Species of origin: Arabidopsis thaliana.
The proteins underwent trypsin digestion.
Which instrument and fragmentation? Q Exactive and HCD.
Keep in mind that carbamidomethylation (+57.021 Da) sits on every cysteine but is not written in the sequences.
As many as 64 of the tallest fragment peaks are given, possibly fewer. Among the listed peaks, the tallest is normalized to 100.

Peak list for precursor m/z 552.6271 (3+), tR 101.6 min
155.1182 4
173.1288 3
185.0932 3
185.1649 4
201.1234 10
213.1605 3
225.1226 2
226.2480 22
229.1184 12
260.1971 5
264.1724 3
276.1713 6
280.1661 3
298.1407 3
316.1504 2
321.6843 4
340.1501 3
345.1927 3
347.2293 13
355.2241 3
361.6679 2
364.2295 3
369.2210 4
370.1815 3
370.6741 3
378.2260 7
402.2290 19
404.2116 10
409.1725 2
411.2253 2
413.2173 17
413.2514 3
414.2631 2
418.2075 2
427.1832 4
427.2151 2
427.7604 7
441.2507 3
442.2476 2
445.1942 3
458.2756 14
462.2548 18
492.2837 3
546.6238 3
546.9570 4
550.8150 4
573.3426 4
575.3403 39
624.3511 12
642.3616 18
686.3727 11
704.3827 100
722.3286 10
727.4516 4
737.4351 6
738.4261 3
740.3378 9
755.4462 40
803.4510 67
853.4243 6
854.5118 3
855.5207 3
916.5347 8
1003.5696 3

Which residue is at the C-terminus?
K, lysine.

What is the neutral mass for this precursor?
1654.859 Da, where the mass equals 3 times (m/z − 1.00728).

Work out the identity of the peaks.
260.1971  y2
347.2293  y3
462.2548  y4
575.3403  y5
704.3827  y6
803.4510  y7
402.2290  y7^2+
916.5347  y8
1003.5696  y9
550.8150  y10^2+
276.1713  b2
740.3378  b6
370.6741  b6^2+
853.4243  b7
427.2151  b7^2+
686.3727  y6-H2O
345.1927  b3-H3PO4
458.2756  b4-H3PO4
642.3616  b6-H3PO4
722.3286  b6-H2O
321.6843  b6-H3PO4^2+
361.6679  b6-H2O^2+
755.4462  b7-H3PO4
378.2260  b7-H3PO4^2+
418.2075  b7-H2O^2+
854.5118  b8-H3PO4
427.7604  b8-H3PO4^2+
492.2837  b9-H3PO4^2+
546.6238  parent-H2O^3+
546.9570  parent-NH3^3+
173.1288  internal SI-CO
185.0932  internal PS
185.1649  internal IV-CO
201.1234  internal SI
213.1605  internal IV
229.1184  internal VE
298.1407  internal LDS-H2O
316.1504  internal LDS
445.1942  internal ELDS
855.5207  b8-H3PO4 13C

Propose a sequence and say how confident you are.
FKS[+79.9663]IPSIVELDSLK
Reliability: 99%